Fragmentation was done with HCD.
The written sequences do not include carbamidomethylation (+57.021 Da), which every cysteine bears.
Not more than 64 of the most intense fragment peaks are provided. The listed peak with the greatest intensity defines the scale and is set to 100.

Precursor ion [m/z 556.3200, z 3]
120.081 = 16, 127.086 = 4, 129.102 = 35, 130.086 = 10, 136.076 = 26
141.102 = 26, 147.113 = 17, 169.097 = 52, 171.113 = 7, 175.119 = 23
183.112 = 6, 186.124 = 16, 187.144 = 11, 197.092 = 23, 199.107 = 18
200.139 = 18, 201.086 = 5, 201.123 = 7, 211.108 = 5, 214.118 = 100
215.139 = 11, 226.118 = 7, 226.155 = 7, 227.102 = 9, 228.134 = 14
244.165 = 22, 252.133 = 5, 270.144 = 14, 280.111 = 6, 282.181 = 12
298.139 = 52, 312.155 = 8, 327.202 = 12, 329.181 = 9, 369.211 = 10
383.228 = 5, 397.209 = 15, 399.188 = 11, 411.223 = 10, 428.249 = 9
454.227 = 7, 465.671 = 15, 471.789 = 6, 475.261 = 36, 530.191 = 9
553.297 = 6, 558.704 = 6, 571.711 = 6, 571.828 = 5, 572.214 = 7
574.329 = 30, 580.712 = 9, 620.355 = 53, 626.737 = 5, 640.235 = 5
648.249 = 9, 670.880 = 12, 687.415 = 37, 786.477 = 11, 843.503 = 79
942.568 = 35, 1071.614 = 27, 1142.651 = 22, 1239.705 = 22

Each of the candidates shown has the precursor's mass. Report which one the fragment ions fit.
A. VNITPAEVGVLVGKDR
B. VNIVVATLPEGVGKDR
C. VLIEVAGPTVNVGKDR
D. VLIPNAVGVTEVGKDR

A, that is, VNITPAEVGVLVGKDR. How many b and y ions match? 17 for A, 6 for B, 3 for C and 3 for D.

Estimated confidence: 99%
Ion assignments: 141.102 -> int(PA-CO), 169.097 -> int(PA), 171.113 -> int(TP-CO), 175.119 -> y1, 186.124 -> a2, 187.144 -> int(IT-CO), 197.092 -> b2-NH3, 199.107 -> int(TP), 200.139 -> int(NI-CO), 201.086 -> int(AE), 214.118 -> b2, 215.139 -> int(IT), 228.134 -> int(NI), 252.133 -> int(TPA-H2O), 270.144 -> int(TPA), 298.139 -> int(PAE), 327.202 -> b3, 329.181 -> int(NIT), 383.228 -> int(ITPA), 397.209 -> int(PAEV), 399.188 -> int(TPAE), 411.223 -> b4-NH3, 428.249 -> b4, 454.227 -> int(PAEVG), 471.789 -> y9^2, 475.261 -> y4, 553.297 -> int(PAEVGV), 571.828 -> y11^2, 574.329 -> y5, 620.355 -> y12^2, 670.880 -> y13^2, 687.415 -> y6, 786.477 -> y7, 843.503 -> y8, 942.568 -> y9, 1071.614 -> y10, 1142.651 -> y11, 1239.705 -> y12